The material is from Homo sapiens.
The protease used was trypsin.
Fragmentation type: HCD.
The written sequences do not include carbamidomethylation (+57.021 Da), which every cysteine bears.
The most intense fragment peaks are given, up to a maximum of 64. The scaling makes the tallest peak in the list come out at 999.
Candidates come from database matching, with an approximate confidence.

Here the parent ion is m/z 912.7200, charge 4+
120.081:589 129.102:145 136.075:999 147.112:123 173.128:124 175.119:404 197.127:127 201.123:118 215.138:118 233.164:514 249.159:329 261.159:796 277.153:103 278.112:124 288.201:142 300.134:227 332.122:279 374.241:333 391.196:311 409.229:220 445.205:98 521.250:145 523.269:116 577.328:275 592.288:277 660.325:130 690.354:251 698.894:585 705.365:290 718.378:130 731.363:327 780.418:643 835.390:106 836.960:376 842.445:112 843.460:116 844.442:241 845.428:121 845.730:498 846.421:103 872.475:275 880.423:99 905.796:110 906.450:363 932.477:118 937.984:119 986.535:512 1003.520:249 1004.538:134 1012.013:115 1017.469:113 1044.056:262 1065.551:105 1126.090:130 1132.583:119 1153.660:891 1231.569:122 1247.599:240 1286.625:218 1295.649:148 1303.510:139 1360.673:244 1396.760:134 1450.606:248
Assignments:
175.119	y1 +R
409.229	y3 +PH
523.269	y4 +N
660.325	y5 +H
731.363	y6 +A
844.442	y7 +L
1153.660	y10 +PVL
577.328	y10^2
1396.760	y13 +GSV
698.894	y13^2
780.418	y14^2 +Y
836.960	y15^2 +L
872.475	y16^2 +A
937.984	y17^2 +M
986.535	y18^2 +P
277.153	b2 +LY
391.196	b3 +N
718.378	b6 +LDV
249.159	a2
197.127	internal VP
278.112	internal YN
300.134	internal PMA
120.081	F immonium
136.075	Y immonium
Best hit: LYNLDVFQYELYNPMALYGSVPVLLAHNPHR with an M+1 precursor
Assignment confidence: 85%
Mods: none | Calculated monoisotopic mass: 3645.8442 Da | Share of listed intensity explained: 50% | Cleavages seen: 16 of 30 | Neutral mass: 3646.851 Da (M+1 peak)